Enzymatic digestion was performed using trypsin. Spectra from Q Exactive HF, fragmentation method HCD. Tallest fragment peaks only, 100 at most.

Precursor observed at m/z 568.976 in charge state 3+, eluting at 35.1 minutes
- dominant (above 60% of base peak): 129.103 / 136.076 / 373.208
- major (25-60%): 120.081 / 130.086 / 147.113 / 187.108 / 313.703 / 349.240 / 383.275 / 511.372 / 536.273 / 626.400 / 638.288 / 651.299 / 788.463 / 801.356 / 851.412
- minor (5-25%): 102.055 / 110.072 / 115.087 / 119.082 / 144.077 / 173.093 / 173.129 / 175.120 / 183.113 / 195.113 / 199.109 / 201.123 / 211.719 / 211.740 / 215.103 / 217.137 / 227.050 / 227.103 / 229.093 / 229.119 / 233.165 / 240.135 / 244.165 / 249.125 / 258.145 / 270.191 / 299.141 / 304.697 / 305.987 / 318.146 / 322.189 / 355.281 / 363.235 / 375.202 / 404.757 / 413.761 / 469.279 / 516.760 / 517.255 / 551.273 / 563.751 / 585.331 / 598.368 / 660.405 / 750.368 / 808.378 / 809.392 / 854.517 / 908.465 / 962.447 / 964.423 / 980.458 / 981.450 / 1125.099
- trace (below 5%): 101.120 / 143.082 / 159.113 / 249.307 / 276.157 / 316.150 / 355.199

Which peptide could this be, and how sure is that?
RIIKDVETVDYPEK (99%)

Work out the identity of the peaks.
102.055 -> imm E; 129.103 -> y(1)-H2O; 130.086 -> y(1)-NH3; 136.076 -> imm Y; 147.113 -> y(1); 173.129 -> internal TV-CO; 183.113 -> internal TV-H2O; 187.108 -> y(3)++; 199.109 -> internal PE-CO; 201.123 -> internal TV; 215.103 -> internal DV; 227.103 -> internal PE; 229.119 -> internal VE; 258.145 -> y(2)-H2O; 270.191 -> b(2); 276.157 -> y(2); 304.697 -> b(5)-H2O++; 313.703 -> b(5)++; 316.150 -> internal TVD; 355.199 -> y(3)-H2O; 355.281 -> a(3); 363.235 -> b(6)++; 373.208 -> y(3); 383.275 -> b(3); 469.279 -> b(8)-H2O++; 511.372 -> b(4); 536.273 -> y(4); 585.331 -> b(10)++; 626.400 -> b(5); 651.299 -> y(5); 750.368 -> y(6); 851.412 -> y(7); 854.517 -> b(7); 962.447 -> y(8)-H2O; 980.458 -> y(8)

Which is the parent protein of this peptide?
Radical SAM-superfamily protein (CD630_11580, Q18B18), residues 235 to 248.